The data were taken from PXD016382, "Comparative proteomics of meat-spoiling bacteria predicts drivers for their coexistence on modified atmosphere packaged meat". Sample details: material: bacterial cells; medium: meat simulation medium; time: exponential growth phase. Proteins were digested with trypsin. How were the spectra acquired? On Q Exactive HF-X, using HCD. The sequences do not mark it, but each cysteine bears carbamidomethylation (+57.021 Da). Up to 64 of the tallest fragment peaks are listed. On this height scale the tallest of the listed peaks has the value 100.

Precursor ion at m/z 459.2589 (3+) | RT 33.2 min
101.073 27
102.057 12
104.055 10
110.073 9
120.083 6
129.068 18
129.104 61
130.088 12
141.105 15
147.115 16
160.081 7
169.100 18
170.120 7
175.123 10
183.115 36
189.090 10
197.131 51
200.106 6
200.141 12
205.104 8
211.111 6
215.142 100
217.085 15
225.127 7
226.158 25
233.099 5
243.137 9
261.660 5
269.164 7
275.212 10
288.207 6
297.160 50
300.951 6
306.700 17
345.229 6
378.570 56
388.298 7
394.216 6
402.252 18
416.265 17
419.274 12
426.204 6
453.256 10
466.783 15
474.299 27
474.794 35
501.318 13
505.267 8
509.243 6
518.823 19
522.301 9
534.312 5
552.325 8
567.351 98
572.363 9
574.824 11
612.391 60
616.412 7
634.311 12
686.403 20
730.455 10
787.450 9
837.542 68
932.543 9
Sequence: QVSETTNDLLKK - 99%
Matched intensity: 23% | Residues the ladder does not order: Q1-V2, S3-E4, D8-L9
Peak assignments: 147.115 is y1, 275.212 is y2, 388.298 is y3, 616.412 is y5, 730.455 is y6, 466.783 is y8^2+, 574.824 is y10^2+, 129.104 is y1-H2O, 130.088 is y1-NH3, 522.301 is y9-H2O^2+, 211.111 is b2-NH3, 297.160 is b3-H2O, 426.204 is b4-H2O, 101.073 is a1, 200.141 is a2, 453.256 is parent-H2O^3+, 102.057 is Imm-E